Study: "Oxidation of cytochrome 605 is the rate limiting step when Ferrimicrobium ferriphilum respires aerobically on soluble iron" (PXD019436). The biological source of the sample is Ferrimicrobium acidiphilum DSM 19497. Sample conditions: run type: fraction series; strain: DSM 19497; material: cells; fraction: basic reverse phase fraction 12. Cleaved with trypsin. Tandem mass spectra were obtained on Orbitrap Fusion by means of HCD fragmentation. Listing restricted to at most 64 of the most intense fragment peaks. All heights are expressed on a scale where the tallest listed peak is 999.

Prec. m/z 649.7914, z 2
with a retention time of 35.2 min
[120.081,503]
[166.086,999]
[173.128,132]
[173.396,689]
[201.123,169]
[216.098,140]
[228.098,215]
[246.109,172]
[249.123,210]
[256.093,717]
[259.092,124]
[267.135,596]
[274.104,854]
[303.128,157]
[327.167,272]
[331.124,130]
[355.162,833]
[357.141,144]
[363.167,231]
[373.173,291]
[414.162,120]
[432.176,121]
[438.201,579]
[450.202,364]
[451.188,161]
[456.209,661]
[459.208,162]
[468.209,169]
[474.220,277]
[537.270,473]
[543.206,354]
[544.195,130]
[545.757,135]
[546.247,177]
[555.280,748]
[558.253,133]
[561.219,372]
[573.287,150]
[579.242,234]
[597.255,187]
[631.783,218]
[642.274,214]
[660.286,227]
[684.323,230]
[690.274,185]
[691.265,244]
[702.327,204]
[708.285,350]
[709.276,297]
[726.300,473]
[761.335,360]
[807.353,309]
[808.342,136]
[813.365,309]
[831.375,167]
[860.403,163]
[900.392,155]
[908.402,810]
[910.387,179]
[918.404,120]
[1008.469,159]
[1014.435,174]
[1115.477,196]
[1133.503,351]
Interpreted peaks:
y1 +F 166.086
y2 +T 267.135
y4 +SN 468.209
y5 +E 597.255
y6 +E 726.300
b3 +DGT 274.104
b4 +V 373.173
b5 +T 474.220
b6 +V 573.287
b7 +E 702.327
b8 +E 831.375
b9 +S 918.404
b11 +NT 1133.503
y2-H2O 249.123
y3-H2O 363.167
y4-H2O 450.202
y4-NH3 451.188
y5-H2O 579.242
y6-H2O 708.285
y6-NH3 709.276
y7-H2O 807.353
y7-NH3 808.342
y8-H2O 908.402
b3-H2O 256.093
b4-H2O 355.162
b5-H2O 456.209
b6-H2O 555.280
b7-H2O 684.323
b8-H2O 813.365
b9-H2O 900.392
b10-H2O 1014.435
b11-H2O 1115.477
a3 246.109
int TV-CO 173.128
int TV 201.123
int NT 216.098
int EE 259.092
int SNT 303.128
int ESN 331.124
int ESNT 432.176
int TVEE 459.208
imm. F 120.081
Potential peptides:
#1 DGTVTVEESNTF 0.99
Modified residues: none; Formula: C54H83N13O24; Theoretical neutral mass: 1297.5674 Da; Share of listed intensity explained: 71%; Backbone bonds with an ion: 9 of 11; From protein: Chaperonin GroEL (groEL2, A0A0D8FX83); Location: 170-181; Cleavage: one end was not made by the enzyme